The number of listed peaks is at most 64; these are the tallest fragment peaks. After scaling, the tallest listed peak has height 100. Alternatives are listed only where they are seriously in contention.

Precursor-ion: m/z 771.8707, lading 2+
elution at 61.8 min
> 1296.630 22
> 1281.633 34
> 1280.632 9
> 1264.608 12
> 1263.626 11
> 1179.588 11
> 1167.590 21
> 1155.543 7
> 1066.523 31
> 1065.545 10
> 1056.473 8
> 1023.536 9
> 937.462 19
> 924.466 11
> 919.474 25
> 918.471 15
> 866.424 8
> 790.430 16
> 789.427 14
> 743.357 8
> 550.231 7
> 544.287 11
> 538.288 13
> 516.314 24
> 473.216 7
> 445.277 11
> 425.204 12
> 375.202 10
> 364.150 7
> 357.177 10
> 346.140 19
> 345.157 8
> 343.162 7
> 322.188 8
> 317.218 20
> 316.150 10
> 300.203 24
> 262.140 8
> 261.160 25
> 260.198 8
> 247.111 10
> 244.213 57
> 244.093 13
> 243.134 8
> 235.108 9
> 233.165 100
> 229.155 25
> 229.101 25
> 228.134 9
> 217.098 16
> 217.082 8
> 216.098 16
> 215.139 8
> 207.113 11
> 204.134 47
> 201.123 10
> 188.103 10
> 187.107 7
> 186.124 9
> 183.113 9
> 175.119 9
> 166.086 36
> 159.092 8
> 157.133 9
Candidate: FSELEANDVLYDK
Posterior probability: 99%
Modified residues: none
Formula: C69H103N15O25
Monoisotopic mass: 1541.7250 Da
Intensity explained: 13%
Backbone bonds with an ion: 7 of 12
Source protein: Serine/threonine-protein phosphatase 2A 55 kDa regulatory subunit B (EHI_148170, C4LSY7)
Position in protein: 311-323
Precursor neutral mass: 1541.727 Da
Residues whose order the peaks leave open: F1-S2, L4-E5, N7-V9, D12-K13
What each peak is:
a2: 207.113
b2-18: 217.098
b2: 235.108
y2: 262.140
b3-18: 346.140
b3: 364.150
y3: 425.204
y4: 538.288
y7: 866.424
y8: 937.462
y10: 1179.588

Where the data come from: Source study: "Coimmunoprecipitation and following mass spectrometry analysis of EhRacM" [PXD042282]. The sample is from Entamoeba histolytica HM-1:IMSS. Recorded for this sample: strain: HM-1:IMSS; material: trophozoites; genotype: empty vector (pEhEx-HA mock); treatment: DSP crosslinking; medium: BIS medium; extract: anti-HA co-immunoprecipitation eluate. Peptides were generated by digestion with trypsin. Recorded on Orbitrap Fusion Lumos.